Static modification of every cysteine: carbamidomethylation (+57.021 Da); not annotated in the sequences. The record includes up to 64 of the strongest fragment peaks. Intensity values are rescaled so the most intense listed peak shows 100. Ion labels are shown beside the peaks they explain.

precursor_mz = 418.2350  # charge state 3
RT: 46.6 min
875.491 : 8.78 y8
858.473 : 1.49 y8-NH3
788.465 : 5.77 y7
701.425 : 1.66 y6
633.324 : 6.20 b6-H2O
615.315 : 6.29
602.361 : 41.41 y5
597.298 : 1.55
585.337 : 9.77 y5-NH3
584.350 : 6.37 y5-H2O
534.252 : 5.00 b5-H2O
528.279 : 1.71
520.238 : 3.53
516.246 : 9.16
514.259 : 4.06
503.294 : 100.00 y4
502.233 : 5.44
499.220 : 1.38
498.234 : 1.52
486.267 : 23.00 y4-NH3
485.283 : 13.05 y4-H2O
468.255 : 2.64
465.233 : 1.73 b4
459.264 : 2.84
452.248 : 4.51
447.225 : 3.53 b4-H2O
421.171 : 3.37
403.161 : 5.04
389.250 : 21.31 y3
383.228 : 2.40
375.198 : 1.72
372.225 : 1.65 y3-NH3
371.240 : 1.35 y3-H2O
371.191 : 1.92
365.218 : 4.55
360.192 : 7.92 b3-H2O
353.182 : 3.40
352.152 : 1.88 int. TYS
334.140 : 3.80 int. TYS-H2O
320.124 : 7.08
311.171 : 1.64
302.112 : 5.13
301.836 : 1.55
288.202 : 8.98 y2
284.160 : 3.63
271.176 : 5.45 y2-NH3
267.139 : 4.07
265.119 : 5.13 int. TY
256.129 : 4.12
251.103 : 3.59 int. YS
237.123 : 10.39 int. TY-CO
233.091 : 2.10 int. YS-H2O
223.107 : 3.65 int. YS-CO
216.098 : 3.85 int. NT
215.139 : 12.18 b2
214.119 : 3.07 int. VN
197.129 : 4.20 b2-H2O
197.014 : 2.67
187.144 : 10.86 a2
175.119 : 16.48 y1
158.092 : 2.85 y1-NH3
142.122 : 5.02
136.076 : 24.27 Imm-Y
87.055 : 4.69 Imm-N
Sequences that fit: {"LTYSSVVNTIR": "99%"}
Mods: none
Formula: C55H93N15O18
Explained intensity: 79%
Cleavages seen: 9 of 10
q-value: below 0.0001
Protein: Bet v1-like protein (SMACR_00808, A0A8S8ZYQ9)
Protein positions: 94-104
Order not fixed by the main ion series: L1-T2

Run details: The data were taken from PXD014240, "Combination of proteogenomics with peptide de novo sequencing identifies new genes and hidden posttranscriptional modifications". The specimen is from Sordaria macrospora. Sample conditions: strain: R19027 (wild type); genotype: wild type; genome: PRJNA391581; material: mycelium; time: 7 days; medium: BMM liquid medium; method: trypsin digestion, pH 8. Proteins were subjected to digestion with trypsin.